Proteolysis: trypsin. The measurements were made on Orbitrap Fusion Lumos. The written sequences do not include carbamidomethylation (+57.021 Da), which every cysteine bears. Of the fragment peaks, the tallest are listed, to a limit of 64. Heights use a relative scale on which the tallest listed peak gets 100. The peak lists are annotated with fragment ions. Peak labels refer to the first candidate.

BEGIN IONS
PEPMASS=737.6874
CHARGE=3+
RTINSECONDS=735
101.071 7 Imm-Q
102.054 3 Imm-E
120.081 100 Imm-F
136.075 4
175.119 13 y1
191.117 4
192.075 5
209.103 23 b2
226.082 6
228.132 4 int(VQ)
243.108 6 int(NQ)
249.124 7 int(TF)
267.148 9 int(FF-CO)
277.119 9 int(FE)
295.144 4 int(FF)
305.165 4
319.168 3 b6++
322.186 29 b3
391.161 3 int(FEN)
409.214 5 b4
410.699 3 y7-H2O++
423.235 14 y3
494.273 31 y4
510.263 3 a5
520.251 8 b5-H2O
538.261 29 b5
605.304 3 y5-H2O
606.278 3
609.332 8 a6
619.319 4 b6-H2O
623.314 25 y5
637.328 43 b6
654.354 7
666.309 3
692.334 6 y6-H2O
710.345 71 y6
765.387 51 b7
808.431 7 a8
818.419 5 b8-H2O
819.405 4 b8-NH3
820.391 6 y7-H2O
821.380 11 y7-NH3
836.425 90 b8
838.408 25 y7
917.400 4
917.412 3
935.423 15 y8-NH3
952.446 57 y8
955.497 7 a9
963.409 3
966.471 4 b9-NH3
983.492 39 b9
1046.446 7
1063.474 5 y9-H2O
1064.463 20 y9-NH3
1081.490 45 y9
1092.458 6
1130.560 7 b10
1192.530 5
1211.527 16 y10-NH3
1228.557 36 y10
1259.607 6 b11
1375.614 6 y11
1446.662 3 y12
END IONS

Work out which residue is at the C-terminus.
R, that is, arginine.

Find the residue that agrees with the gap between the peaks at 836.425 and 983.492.
The observed gap, 147.067, agrees with the residue mass of phenylalanine (F), 147.068.

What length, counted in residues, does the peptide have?
Residues: 19.

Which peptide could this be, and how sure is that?
AHLSEVQAFFENQSEATFR
Estimated confidence: 99%
Not ruled out: -